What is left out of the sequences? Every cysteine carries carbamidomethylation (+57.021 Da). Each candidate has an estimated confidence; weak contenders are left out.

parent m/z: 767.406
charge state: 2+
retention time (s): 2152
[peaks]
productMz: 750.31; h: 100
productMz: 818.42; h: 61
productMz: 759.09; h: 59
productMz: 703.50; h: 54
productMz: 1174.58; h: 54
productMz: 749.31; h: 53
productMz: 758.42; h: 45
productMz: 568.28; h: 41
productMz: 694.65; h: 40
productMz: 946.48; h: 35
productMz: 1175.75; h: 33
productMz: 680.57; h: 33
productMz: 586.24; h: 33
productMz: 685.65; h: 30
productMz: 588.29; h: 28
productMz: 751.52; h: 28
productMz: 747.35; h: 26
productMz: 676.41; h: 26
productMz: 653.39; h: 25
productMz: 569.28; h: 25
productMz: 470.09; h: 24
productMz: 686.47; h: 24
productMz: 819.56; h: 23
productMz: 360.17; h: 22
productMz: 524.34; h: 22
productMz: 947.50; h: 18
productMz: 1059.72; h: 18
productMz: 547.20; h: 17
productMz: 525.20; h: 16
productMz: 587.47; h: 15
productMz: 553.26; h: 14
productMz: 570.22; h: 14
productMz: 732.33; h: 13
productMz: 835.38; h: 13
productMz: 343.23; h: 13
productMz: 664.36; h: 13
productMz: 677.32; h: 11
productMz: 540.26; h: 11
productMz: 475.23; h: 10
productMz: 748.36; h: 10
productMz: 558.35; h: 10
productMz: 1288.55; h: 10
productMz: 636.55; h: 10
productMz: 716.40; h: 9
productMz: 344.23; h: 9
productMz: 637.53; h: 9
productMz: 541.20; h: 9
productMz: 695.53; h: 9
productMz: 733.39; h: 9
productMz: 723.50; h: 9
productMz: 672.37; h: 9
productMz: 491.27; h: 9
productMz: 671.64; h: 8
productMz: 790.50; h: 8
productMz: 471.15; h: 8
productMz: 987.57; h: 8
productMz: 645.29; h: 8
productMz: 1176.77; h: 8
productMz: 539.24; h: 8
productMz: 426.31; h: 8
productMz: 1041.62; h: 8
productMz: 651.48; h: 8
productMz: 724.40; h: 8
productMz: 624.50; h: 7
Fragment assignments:
b7	818.42
b10	1174.58
precursor-H2O++	758.42
b12++	694.65
b8	946.48
b10 isotope	1175.75
y5	588.29
b6	747.35
b5	676.41
b7 isotope	819.56
y3	360.17
b8 isotope	947.50
b4	547.20
y3-NH3	343.23
b5 isotope	677.32
y4	475.23
b6 isotope	748.36
b11	1288.55
y6	716.40
y9	987.57
b9-H2O	1041.62
Peptide call: RFNEEAAKLDNVK, 0.99
Mods: none
Molecular formula: C66H108N20O22
Explained intensity: 38%
Bonds covered: 9 of 12
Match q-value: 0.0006
Species: Thermaerobacillus caldiproteolyticus
Measured neutral mass: 1532.797 Da
Order not shown by the fragments: R1-E4

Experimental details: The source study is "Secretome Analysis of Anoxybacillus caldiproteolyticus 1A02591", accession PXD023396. Species of origin: Thermaerobacillus caldiproteolyticus. The sample: strain: 1A02591; material: culture supernatant (secretome); medium: casein medium (0.3% casein, 0.2% yeast extract, artificial seawater, pH 7.5); time: 12 h growth at 55°C; extract: TCA/acetone precipitated proteins, trypsin digest; genome: JAEILW000000000. Digestion was done with trypsin. Fragmentation: CID; instrument: LTQ Orbitrap Elite. Fragments were measured at unit resolution, so match them within 0.5 m/z.